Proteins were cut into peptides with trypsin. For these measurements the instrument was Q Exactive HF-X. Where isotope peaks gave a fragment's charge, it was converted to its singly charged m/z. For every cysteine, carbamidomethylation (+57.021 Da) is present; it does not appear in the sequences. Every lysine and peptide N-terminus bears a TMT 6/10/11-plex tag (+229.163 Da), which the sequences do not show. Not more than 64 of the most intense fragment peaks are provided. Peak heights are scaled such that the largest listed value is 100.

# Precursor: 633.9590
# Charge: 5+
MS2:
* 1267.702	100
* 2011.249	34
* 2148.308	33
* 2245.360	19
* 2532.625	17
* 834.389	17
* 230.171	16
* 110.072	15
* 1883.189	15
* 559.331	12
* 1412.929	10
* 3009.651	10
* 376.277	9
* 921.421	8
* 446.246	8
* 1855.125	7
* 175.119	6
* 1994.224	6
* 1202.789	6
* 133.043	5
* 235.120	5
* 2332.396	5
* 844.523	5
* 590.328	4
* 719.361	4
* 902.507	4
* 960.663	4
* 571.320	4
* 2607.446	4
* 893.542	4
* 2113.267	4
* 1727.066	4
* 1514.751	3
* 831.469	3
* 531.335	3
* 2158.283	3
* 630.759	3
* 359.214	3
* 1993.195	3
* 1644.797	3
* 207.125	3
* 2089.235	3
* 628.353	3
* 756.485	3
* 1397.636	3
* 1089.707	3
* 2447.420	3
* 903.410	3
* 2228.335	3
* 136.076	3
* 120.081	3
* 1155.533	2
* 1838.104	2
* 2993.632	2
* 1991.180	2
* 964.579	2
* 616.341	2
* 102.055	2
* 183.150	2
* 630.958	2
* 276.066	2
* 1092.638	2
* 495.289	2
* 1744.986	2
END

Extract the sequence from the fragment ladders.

Given a precursor m/z of 633.9590 and a charge of 5+, the neutral mass equals 3164.759 Da.

Here is the y series, read from the C-terminus and starting from water plus a proton (19.018):
y1 376.277: +357.259 = K(+229.16)
y ion 960.663: +584.386 = an unassigned stretch
y ion 1089.707: +129.044 = E
y ion 1202.789: +113.082 = L/I
y ion 1412.929: +210.140 = a gap that fits L/I + P (order open)
y ion 1883.189: +470.260 = an unassigned stretch
y ion 2011.249: +128.060 = Q
y ion 2148.308: +137.059 = H
y ion 2245.360: +97.052 = P
y ion 2332.396: +87.036 = S
y ion 2447.420: +115.024 = D
y ion 2607.446: +160.026 = C(+57.02)
The whole peptide (MH+) lies 558.32 above the last y ion, matching an unassigned stretch

Starting from a proton (1.007), the b series reads from the N-terminus:
b1 359.214: +358.207 = E with the terminal +229.16
b2 446.246: +87.032 = S
b3 559.331: +113.085 = L/I
b4 719.361: +160.030 = C(+57.02)
b5 834.389: +115.028 = D
b6 921.421: +87.032 = S
b8 1155.533: +234.112 = a gap that fits A + Y, or F + S, or H + P (order open)
b10 1397.636: +242.103 = a gap that fits N + Q (order open)

Joining the ladders at b 1397.636 and y 1883.189: 114.05 = N
Joining the ladders at b 1397.636 and y 1412.929: 356.21 = an unassigned stretch

The steps fix ESLCDSPHQN<gap 356.21><gap 210.140>LE<gap 584.386>K, where a mass stands for residues that they leave open. L is written for L/I.

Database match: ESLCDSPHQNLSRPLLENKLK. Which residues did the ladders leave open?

- LSR: calculated 356.217, observed 356.21
- PL: calculated 210.137, observed 210.140
- NK[TMT6plex]L: calculated 584.385, observed 584.386
Total: 3164.758 Da calculated, 3164.759 Da from the precursor.

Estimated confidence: almost certain
Matched peaks:
- imm E, 102.06
- imm H, 110.07
- imm C(cam), 133.04
- internal PH-CO, 207.13
- cleaved tag, 230.17
- internal PH, 235.12
- internal CD, 276.07
- b1, 359.21
- y1, 376.28
- b2, 446.25
- a3, 531.34
- b3, 559.33
- b4, 719.36
- b5, 834.39
- b6-H2O, 903.41
- b6, 921.42
- y4, 960.66
- y5, 1089.71
- b8, 1155.53
- y6, 1202.79
- b10, 1397.64
- y8, 1412.93
- y12, 1883.19
- y13-NH3, 1994.22
- y13, 2011.25
- y14, 2148.31
- y15-NH3, 2228.34
- y15, 2245.36
- y16, 2332.40
- y17, 2447.42
- y18, 2607.45